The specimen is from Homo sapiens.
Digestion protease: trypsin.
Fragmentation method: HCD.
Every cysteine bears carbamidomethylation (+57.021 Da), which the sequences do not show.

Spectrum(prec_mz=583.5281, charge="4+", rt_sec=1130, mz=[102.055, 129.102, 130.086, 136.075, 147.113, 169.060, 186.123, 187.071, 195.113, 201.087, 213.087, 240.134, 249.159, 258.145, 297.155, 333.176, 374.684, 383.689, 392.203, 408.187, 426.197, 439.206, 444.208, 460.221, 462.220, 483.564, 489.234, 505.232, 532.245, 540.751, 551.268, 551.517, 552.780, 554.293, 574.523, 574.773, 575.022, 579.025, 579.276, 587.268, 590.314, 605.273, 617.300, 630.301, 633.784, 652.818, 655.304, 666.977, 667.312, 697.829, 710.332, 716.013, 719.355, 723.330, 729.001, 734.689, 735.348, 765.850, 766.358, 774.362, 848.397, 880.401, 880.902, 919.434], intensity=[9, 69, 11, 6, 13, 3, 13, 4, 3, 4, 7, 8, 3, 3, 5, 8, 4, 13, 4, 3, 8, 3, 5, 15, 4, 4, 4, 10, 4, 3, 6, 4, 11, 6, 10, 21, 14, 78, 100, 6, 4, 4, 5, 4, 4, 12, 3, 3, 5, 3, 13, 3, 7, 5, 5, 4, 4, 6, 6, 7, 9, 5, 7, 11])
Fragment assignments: a1 (102.055) | y1-H2O (129.102) | y1-NH3 (130.086) | y1 (147.113) | b2-H2O (169.060) | int GK (186.123) | b2 (187.071) | int AE (201.087) | int PD (213.087) | y2-H2O (258.145) | b3-H2O (297.155) | y3 (333.176) | b7-H2O++ (383.689) | b4-H2O (426.197) | b4 (444.208) | y8++ (460.221) | y4 (462.220) | b9-H2O++ (505.232) | b10-H2O++ (540.751) | y20++++ (551.268) | y20++++ iso1 (551.517) | y10++ (552.780) | b5-H2O (554.293) | parent-H2O++++ (579.025) | parent-NH3++++ (579.276) | y16+++ (587.268) | y5 (590.314) | b11-H2O++ (605.273) | y11++ (617.300) | b12-H2O++ (633.784) | y12++ (652.818) | b18+++ (666.977) | b18+++ iso1 (667.312) | b13-H2O++ (697.829) | y13++ (710.332) | y6 (719.355) | b20+++ (729.001) | y20+++ (734.689) | y14-NH3++ (765.850) | y14-NH3++ iso1 (766.358) | y14++ (774.362) | y7 (848.397) | y16++ (880.401) | y16++ iso1 (880.902) | y8 (919.434)
Peptide: EGKEKPDQDAEGKAEEKEGEK - confident, 99%
Monoisotopic mass: 2330.0874 Da | Error: -1.7 ppm | Backbone bonds with an ion: 16 of 20 | Species: Homo sapiens | Neutral mass: 2330.083 Da